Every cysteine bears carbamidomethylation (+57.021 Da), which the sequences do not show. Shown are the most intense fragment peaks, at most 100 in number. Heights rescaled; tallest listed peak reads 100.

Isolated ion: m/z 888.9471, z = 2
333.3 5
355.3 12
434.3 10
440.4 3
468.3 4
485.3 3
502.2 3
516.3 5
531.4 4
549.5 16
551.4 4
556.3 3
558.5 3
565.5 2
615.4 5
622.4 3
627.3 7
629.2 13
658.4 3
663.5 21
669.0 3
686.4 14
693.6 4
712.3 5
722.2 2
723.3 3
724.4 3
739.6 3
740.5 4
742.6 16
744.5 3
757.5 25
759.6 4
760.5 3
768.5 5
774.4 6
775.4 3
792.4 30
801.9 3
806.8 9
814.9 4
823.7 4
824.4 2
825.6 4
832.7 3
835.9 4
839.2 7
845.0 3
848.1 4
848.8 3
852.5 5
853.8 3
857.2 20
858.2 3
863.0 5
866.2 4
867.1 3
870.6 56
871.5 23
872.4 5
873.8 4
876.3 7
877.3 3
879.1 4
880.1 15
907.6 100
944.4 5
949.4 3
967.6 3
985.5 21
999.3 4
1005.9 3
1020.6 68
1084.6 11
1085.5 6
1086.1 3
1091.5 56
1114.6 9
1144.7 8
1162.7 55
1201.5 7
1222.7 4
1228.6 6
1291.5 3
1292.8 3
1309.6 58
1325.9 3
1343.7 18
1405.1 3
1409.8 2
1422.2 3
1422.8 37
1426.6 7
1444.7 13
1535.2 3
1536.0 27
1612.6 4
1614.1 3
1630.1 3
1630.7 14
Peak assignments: y2 at 333.3; y3 at 434.3; y4 at 549.5; y5 at 663.5; y6 at 792.4; y7 at 907.6; y8 at 1020.6; y9 at 1091.5; y10 at 1162.7; y11 at 1309.6; y12 at 1422.8; y13 at 1536.0; b3 at 355.3; b4 at 468.3; b5 at 615.4; b6 at 686.4; b7 at 757.5; b8 at 870.6; b9 at 985.5; b10 at 1114.6; b11 at 1228.6; b12 at 1343.7; b13 at 1444.7; b14 at 1630.7; y4-H2O at 531.4; y6-H2O at 774.4; b7-H2O at 739.6; b7-NH3 at 740.5; b8-H2O at 852.5; b9-H2O at 967.6; a4 at 440.4; a6 at 658.4; precursor-H2O²⁺ at 880.1; b8 iso1 at 871.5
Plausible peptides:
  LQIIM[Oxidation]AALDENDTWK - 0.99
PTMs: oxidation on M5 | Theoretical neutral mass: 1775.8764 Da | Share of listed intensity explained: 72% | Bonds covered: 13 of 14 | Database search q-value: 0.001 | Measured neutral mass: 1775.880 Da | Order not fixed by the main ion series: L1-Q2

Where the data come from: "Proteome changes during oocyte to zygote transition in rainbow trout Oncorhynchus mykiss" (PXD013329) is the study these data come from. The origin of the sample is Oncorhynchus mykiss. Recorded for this sample: material: egg; extract: 1% SDS lysate, in-gel trypsin digest. Protease used: trypsin. Spectra from LTQ Orbitrap Elite, fragmentation method CID. Fragment masses are of low resolution, good to about 0.5 m/z.